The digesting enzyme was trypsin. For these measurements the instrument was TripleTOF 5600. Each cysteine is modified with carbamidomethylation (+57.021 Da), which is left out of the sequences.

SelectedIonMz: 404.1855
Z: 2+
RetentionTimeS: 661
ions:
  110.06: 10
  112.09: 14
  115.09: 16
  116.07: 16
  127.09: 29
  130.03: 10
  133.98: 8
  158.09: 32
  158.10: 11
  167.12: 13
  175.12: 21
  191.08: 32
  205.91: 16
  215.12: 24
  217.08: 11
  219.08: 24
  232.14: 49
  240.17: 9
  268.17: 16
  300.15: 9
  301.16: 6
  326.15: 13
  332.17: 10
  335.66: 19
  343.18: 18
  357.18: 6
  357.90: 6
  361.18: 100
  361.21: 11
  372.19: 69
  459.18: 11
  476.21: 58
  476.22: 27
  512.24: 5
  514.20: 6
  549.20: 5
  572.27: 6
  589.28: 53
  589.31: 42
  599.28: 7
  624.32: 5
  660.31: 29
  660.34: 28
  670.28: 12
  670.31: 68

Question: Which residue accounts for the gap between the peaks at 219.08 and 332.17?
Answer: The residue matching the gap of 113.09 is leucine or isoleucine (L/I), residue mass 113.08.

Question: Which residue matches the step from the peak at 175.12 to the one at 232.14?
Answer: The difference is 57.02, which corresponds to glycine (G), residue mass 57.02.

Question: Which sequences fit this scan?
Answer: M(+15.99)ALDEGR
Match probability: 0.99

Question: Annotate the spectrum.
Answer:
mz,ion
112.09,immonium R-NH3
158.09,y1-NH3
175.12,y1
191.08,a2
215.12,y2-NH3
219.08,b2
232.14,y2
268.17,b3-CH4SO
332.17,b3
343.18,y3-H2O
361.18,y3
372.19,precursor-CH4SO 2+
459.18,y4-NH3
476.21,y4
512.24,b5-CH4SO
572.27,y5-NH3
589.28,y5
660.34,y6

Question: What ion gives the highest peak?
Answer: What appears at m/z 361.18 is y3, namely the last 3 residues (EGR), charge 1+.

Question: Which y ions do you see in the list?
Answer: y1, y2, y3, y4, y5 and y6.